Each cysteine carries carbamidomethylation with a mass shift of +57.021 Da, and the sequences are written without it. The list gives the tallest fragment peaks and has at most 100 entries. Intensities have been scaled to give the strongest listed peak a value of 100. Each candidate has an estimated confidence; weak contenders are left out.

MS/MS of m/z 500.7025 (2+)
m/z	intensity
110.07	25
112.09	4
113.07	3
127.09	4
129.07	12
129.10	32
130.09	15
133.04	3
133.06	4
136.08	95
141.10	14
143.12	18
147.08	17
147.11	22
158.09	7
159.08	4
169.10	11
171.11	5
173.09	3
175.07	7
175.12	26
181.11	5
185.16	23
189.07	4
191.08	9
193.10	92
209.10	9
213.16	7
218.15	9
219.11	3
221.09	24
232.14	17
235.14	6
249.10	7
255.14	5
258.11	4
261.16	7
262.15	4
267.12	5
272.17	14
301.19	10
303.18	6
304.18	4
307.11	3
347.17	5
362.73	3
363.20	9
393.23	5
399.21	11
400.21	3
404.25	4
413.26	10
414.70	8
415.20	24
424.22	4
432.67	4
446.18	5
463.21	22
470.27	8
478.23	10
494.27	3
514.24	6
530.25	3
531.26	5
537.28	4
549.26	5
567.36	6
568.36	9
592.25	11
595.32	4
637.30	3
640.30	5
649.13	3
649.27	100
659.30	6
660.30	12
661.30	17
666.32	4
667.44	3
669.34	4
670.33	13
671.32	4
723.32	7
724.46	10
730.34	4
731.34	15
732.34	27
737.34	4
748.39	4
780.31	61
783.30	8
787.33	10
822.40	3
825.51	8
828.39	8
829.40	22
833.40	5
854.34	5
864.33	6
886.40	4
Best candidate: GYMGECGAR
P(correct): 99%
Formula: C39H61N13O14S2; Theoretical neutral mass: 999.3902 Da; Error: +0.2 ppm; Backbone bonds with an ion: 6 of 8; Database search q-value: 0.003; Organism: Bombyx mori; Observed mass: 999.390 Da; Stretches of unproven order: G1-Y2, G7-A8
Labelled peaks:
y1: 175.12
y3: 303.18
y4: 463.21
y5: 592.25
y6: 649.27
y7: 780.31
b2: 221.09
y1-NH3: 158.09
y4-NH3: 446.18
a2: 193.10
immonium R-NH3: 112.09
immonium C(cam): 133.04
immonium Y: 136.08
Probably mixed in: DRVVYGGNSADSTR [z=3] - y3 363.20, b4 470.27, y4 478.23, y5 549.26

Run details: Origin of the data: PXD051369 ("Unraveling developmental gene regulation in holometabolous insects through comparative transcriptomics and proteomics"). Biological source: Bombyx mori. Recorded for this sample: material: whole animal; time: egg, freshly laid (white); stage: egg. For digestion, trypsin was used. Mass spectrometer Orbitrap Exploris 480, fragmentation HCD.